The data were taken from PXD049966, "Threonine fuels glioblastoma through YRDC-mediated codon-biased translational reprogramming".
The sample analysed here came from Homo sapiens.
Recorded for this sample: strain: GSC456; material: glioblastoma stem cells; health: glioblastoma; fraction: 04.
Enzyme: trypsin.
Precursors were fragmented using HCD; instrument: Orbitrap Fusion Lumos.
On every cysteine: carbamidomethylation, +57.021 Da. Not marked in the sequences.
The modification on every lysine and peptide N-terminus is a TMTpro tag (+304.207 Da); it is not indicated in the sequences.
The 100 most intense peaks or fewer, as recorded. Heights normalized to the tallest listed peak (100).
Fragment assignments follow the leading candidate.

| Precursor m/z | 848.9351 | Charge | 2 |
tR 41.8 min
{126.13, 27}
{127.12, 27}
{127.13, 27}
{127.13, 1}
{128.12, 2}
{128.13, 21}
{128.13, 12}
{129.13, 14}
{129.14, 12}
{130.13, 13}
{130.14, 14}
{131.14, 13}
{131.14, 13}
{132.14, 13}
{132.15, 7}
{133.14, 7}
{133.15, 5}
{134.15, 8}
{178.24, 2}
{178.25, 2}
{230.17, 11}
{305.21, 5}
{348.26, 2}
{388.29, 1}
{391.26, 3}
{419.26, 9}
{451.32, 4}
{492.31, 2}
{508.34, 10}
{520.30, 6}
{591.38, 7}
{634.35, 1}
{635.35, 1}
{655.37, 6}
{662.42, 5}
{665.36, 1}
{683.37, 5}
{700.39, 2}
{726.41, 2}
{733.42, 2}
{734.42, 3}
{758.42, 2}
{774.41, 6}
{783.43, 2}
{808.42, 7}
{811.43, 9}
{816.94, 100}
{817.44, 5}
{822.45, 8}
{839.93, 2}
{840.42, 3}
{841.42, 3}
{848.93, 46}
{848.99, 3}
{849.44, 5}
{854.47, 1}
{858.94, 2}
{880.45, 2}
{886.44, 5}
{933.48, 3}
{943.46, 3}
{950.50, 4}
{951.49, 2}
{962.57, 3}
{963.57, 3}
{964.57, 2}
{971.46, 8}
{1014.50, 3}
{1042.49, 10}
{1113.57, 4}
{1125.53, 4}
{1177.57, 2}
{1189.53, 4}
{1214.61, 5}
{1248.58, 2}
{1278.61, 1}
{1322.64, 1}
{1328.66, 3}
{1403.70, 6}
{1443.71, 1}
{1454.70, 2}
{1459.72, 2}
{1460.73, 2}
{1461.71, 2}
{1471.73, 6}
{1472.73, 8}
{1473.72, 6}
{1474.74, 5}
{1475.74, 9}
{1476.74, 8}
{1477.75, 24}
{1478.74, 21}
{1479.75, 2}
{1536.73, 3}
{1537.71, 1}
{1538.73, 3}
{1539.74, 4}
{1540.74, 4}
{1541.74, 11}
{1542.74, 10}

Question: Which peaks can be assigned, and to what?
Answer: 816.94 (precursor-CH4SO^2), 848.93 (precursor^2), 127.12 (reporter), 126.13 (reporter), 127.13 (reporter), 128.13 (reporter), 129.13 (reporter), 130.14 (reporter), 130.13 (reporter), 132.14 (reporter), 131.14 (reporter), 131.14 (reporter), 129.14 (reporter), 128.13 (reporter), 1042.49 (b6), 508.34 (y2), 811.43 (b4), 419.26 (b1), 971.46 (b5), 134.15 (reporter), 822.45 (y5-CH4SO), 132.15 (reporter), 133.14 (reporter), 591.38 (y3-CH4SO), 520.30 (b2), 655.37 (y3), 305.21 (cleaved tag), 817.44 (precursor-CH4SO^2 M+1), 683.37 (b3), 886.44 (y5), 849.44 (precursor^2 M+1), 133.15 (reporter), 662.42 (y4-CH4SO), 1214.61 (y8-CH4SO), 1125.53 (b7-CH4SO), 1113.57 (y7-CH4SO), 451.32 (y1), 950.50 (y6-CH4SO), 1189.53 (b7), 1014.50 (y6), 391.26 (a1), 840.42 (precursor-NH3^2), 943.46 (a5), 726.41 (y4), 1177.57 (y7), 839.93 (precursor-H2O^2), 492.31 (a2), 783.43 (a4), 128.12 (reporter), 127.13 (reporter), 665.36 (b3-H2O), 1278.61 (y8)

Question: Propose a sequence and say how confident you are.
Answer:
- NTYQCAM(+15.99)GK - 99%

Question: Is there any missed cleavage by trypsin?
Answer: None were missed.

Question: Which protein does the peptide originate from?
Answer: DNA-directed RNA polymerase III subunit RPC2 (POLR3B, Q9NW08), residues 683 to 691.

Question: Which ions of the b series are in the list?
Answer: b1, b2, b3, b4, b5, b6 and b7.

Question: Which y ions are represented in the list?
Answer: y1, y2, y3, y4, y5, y6, y7 and y8.